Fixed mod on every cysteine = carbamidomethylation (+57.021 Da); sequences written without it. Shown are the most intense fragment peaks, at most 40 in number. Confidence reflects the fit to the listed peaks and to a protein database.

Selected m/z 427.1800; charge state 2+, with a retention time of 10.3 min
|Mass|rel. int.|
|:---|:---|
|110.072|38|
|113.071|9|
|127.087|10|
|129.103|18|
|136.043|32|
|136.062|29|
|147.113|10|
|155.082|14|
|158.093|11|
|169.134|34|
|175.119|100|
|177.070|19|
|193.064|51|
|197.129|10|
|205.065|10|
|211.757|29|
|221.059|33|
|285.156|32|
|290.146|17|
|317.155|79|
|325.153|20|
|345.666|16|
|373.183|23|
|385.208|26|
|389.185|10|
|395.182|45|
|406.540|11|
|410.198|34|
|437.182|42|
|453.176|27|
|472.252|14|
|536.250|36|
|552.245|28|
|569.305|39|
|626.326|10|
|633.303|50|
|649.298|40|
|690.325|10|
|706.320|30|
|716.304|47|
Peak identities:
y1	175.119
y2	290.146
y3	437.182
y4	536.250
y5	633.303
y5++	317.155
y6	690.325
y6++	345.666
b2	221.059
y1-NH3	158.093
y3-CH4SO	373.183
y4-CH4SO	472.252
y5-CH4SO	569.305
y5-CH4SO++	285.156
y6-CH4SO	626.326
a1	136.043
a2	193.064
parent-CH4SO++	395.182
int. GP-CO	127.087
int. GP	155.082
int. PV-CO	169.134
int. PV	197.129
Candidate: M(diox)GPVM(ox)DR (probable, 90%)
PTMs: dioxidation on M1 and oxidation on M5
Precursor mass error: -1.8 ppm
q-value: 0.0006
Protein: Heterogeneous nuclear ribonucleoprotein M (Hnrnpm, Q9D0E1)
Species: Mus musculus

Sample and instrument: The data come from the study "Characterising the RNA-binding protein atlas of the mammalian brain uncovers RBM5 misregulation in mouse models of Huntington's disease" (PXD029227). The sample analysed here came from Mus musculus. Conditions of this sample: material: brain hemisphere dissociated cells; genotype: wild type (R6/2 littermate); treatment: UV cross-linked (254 nm); extract: oligo(dT) pull-down of RNA-bound peptides; method: Q Exactive HF, C18 nanoLC, DDA. Digestion of the proteins employed trypsin. How were the ions fragmented? By HCD.